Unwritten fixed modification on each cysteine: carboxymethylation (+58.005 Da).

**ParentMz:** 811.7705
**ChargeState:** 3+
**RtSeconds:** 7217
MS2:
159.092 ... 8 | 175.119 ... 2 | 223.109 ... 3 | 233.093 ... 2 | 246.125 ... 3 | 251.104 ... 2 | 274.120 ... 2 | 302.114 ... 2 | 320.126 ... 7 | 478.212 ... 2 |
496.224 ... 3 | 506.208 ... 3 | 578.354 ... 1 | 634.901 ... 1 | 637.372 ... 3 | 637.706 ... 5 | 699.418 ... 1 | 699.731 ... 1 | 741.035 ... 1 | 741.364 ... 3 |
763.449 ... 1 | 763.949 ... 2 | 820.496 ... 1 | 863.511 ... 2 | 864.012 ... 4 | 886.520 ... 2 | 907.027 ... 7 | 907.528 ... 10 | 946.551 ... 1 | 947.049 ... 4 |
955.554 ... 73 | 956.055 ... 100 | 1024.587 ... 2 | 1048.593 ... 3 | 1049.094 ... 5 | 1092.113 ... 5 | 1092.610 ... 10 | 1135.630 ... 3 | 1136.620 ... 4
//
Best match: YSSWPSSLQELLRPTFPGVIR - 0.99
Theoretical neutral mass: 2432.2852 Da; Share of listed intensity explained: 91%; Cleavages seen: 12 of 20; Residues the ladder does not order: S7-L8, L12-R13, P14-I20
Assignments: W immonium (159.092) | y1 (175.119) | a2 (223.109) | b2-H2O (233.093) | int. SW-CO (246.125) | b2 (251.104) | int. SW (274.120) | b3-H2O (320.126) | b4-H2O (506.208) | y10^2+ (578.354) | y11^2+ (634.901) | y12^2+ (699.418) | y13^2+ (763.449) | y13^2+ isotope (763.949) | y15^2+ (863.511) | y15^2+ isotope (864.012) | y8 (886.520) | y16^2+ (907.027) | y16^2+ isotope (907.528) | y17-H2O^2+ (946.551) | y17-NH3^2+ (947.049) | y17^2+ (955.554) | y17^2+ isotope (956.055) | y18^2+ (1048.593) | y18^2+ isotope (1049.094) | y19^2+ (1092.113) | y19^2+ isotope (1092.610) | y20^2+ (1135.630)

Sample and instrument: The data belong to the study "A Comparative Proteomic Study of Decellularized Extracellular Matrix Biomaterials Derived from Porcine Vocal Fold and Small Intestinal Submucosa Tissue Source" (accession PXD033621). Derived from Sus scrofa. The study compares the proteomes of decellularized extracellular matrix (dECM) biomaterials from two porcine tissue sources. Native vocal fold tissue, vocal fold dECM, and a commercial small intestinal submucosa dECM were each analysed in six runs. Experimental condition: material: vocal fold; treatment: decellularized. Digested with trypsin. The experiment used Orbitrap Fusion as its mass spectrometer.